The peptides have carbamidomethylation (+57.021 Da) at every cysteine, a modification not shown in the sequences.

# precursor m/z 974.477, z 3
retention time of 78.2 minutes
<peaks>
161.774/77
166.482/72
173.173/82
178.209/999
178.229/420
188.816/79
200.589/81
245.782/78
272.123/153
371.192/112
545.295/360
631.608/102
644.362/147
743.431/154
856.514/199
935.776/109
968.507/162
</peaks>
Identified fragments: y5 at 545.295; y6 +V at 644.362; y7 +V at 743.431; y8 +I at 856.514; b3 +AEA at 272.123; b4 +V at 371.192
ID: AEAVESAQAGDK(gg)CDFTGTLIVVPDVSK
How sure: 60%
Not ruled out: something else, probability 40%

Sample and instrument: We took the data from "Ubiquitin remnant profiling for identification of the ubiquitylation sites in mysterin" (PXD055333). Organism(s): Homo sapiens. Sample details: strain: HEK293T; material: cells; extract: K-ε-GG ubiquitin remnant peptide enrichment. Protein cleavage by trypsin. Setup: Orbitrap Fusion Lumos, HCD.